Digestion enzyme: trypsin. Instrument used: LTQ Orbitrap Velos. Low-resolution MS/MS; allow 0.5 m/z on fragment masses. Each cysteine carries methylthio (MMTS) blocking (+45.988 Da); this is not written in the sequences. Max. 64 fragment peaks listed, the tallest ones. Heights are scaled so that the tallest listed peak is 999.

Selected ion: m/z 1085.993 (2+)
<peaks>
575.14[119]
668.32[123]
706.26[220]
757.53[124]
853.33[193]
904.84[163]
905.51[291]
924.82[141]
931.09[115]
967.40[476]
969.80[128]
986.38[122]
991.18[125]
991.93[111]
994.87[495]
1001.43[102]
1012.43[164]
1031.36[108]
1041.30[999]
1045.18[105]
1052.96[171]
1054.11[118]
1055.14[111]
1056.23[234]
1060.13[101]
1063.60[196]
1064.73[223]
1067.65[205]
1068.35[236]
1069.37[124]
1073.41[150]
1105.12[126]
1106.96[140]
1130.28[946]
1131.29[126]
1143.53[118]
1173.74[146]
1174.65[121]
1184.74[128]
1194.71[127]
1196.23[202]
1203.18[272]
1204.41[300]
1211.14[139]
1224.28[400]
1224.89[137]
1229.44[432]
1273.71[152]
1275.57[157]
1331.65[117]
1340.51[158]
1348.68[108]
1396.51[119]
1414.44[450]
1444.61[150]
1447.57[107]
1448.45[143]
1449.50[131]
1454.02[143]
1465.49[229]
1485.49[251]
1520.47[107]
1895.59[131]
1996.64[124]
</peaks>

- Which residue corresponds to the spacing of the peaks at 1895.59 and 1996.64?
  The separation is 101.05, consistent with threonine (T) at residue mass 101.05.

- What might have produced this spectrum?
  (pyro)-QAPSATFAGQVYNFDEWTR (confidence 0.99)

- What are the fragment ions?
  y(5) (706.26), y(6) (853.33), y(7) (967.40), y(17)^2+ (994.87), b(11) (1041.30), y(8) (1130.28), y(8) M+1 (1131.29), b(12) (1204.41), y(9) (1229.44), y(11)-H2O (1396.51), y(11) (1414.44), b(14)-H2O (1447.57), b(14)-NH3 (1448.45), b(14)-NH3 M+1 (1449.50), b(14) (1465.49), y(12) (1485.49), b(17) (1895.59), b(18) (1996.64)

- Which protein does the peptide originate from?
  J domain-containing protein (BEMITA_LOCUS5059, A0A9P0A406), residues 136 to 154.

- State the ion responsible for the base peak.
  The annotation at m/z 1041.30 is b(11), which stands for the first 11 residues (QAPSATFAGQV), charge 1+.

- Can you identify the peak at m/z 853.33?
  You are looking at y(6) at m/z 853.33, which corresponds to the last 6 residues (FDEWTR), charge 1+.

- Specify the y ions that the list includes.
  y5, y6, y7, y8, y9, y11, y12 and y17.